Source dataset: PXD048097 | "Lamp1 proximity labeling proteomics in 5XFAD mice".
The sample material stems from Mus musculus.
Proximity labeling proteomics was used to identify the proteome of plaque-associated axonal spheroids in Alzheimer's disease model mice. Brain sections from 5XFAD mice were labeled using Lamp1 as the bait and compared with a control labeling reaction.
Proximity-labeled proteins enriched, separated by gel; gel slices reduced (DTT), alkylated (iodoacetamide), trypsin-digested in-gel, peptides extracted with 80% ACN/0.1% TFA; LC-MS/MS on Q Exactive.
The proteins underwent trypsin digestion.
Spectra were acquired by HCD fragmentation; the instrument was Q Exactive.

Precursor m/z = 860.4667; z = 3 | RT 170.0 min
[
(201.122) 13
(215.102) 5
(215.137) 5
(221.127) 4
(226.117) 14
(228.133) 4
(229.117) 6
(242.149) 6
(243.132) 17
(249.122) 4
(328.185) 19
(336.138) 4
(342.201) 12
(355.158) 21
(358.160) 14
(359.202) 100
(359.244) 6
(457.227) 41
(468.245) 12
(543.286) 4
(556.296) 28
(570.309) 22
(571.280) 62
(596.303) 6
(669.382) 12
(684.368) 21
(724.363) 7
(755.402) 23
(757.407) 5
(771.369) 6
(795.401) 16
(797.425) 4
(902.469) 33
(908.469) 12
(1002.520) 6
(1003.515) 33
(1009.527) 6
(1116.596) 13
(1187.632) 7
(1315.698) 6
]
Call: VDIEVLPQELQQALTFALPDPSR (strong, 90%)
Chemical formula: C116H187N29O37; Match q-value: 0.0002; From protein: MAP kinase-activating death domain protein (Madd, Q80U28); Residues: 266-288; Organism: Mus musculus; Order not shown by the fragments: V1-D2, P7-Q11, P19-D20, P21-R23
Annotated peaks: int DI-CO at 201.122 | b2 at 215.102 | int LT at 215.137 | int TF-CO at 221.127 | int PQ at 226.117 | int DI at 229.117 | int LQ at 242.149 | int IE at 243.132 | int TF at 249.122 | b3 at 328.185 | int IEV at 342.201 | int PQE at 355.158 | int DIE at 358.160 | y3 at 359.202 | b4 at 457.227 | int LPQE at 468.245 | b5 at 556.296 | y5 at 571.280 | int PQELQ at 596.303 | b6 at 669.382 | y6 at 684.368 | int PQELQQ at 724.363 | y7 at 755.402 | y8 at 902.469 | y9 at 1003.515 | y10 at 1116.596 | y11 at 1187.632 | y12 at 1315.698